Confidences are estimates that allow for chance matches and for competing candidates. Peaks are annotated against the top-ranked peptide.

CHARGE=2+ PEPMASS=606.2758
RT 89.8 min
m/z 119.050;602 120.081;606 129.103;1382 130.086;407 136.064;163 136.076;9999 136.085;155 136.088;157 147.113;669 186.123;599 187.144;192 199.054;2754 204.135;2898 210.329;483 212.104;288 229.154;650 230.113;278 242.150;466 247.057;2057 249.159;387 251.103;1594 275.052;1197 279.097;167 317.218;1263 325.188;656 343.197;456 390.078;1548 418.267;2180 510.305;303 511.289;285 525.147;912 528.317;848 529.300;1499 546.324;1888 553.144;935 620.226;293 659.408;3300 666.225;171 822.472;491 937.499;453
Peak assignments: 129.103 -> y1-18, 130.086 -> y1-17, 136.076 -> Imm-Y, 147.113 -> y1, 186.123 -> y2-18, 204.135 -> y2, 212.104 -> int QT-18, 230.113 -> int QT, 242.150 -> int LQ, 247.057 -> a2, 251.103 -> int DY-28, 275.052 -> b2, 279.097 -> int DY, 317.218 -> y3, 325.188 -> int LQT-18, 343.197 -> int LQT, 390.078 -> b3, 418.267 -> y4, 525.147 -> a4, 528.317 -> y5-18, 529.300 -> y5-17, 546.324 -> y5, 553.144 -> b4, 659.408 -> y6, 666.225 -> b5, 822.472 -> y7, 937.499 -> y8
Candidate sequences: {"C[Pyro-carbamidomethyl]MDYLQTLGK": 0.75}
Neutral mass: 1210.537 Da

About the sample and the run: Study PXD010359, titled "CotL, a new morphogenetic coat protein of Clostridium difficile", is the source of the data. Organism of origin: Clostridioides difficile 630. Sample details: strain: 630; material: spores; extract: total spore proteins, urea 8 M. For digestion, trypsin was used. The spectra come from Q Exactive HF, and fragmentation was by HCD.